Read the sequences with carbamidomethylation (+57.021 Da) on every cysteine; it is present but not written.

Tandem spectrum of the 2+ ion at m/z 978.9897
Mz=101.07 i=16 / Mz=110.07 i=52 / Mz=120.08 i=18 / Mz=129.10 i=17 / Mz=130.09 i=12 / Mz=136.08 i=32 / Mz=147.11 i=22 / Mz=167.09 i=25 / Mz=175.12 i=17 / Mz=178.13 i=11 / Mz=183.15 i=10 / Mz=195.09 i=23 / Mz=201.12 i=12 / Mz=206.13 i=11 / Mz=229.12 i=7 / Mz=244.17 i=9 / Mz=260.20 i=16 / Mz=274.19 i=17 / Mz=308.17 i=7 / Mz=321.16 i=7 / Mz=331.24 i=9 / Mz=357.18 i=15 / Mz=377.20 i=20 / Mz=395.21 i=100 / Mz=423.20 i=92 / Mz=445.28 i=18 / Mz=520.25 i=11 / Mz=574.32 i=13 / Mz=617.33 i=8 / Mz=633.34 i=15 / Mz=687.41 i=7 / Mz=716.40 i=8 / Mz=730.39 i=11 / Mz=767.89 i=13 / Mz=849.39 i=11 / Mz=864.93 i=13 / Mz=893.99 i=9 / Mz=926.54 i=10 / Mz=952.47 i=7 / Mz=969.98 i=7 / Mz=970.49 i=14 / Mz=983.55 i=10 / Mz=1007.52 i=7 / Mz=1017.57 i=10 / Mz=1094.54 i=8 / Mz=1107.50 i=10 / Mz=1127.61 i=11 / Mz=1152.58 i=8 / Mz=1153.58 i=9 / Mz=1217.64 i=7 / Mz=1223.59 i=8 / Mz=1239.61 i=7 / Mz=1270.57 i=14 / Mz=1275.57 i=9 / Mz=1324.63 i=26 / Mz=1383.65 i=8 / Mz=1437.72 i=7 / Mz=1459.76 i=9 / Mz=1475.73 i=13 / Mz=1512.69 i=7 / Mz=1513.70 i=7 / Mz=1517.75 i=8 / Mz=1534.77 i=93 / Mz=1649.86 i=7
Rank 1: LDGHPITEDEYLENALK
Chance of being right: 50%
Not ruled out: LN(deam)GHPITEDEYLENALK (40%)
Measured neutral mass: 1955.965 Da
Annotation (top candidate): 110.07 = immonium H; 129.10 = y1-H2O; 130.09 = y1-NH3; 136.08 = immonium Y; 147.11 = y1; 167.09 = GH-CO internal; 195.09 = GH internal; 201.12 = a2; 229.12 = b2; 260.20 = y2; 331.24 = y3; 357.18 = LEN internal; 395.21 = a4; 423.20 = b4; 445.28 = y4; 520.25 = b5; 574.32 = y5; 633.34 = b6; 687.41 = y6; 767.89 = y13 2+; 849.39 = b15 2+; 864.93 = y15 2+; 969.98 = prec-H2O 2+; 970.49 = prec-H2O 2+ iso1; 1094.54 = y9; 1107.50 = b10; 1223.59 = y10; 1270.57 = b11; 1324.63 = y11; 1383.65 = b12; 1437.72 = y12; 1512.69 = b13; 1513.70 = b13 iso1; 1517.75 = y13-NH3; 1534.77 = y13

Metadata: The sample derives from Homo sapiens. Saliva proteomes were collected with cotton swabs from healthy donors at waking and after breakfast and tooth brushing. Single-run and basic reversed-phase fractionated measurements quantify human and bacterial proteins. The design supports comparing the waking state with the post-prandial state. Experimental condition: material: saliva; clinical group: healthy; fraction: 4. The digest was prepared with trypsin. The spectra were recorded with HCD fragmentation.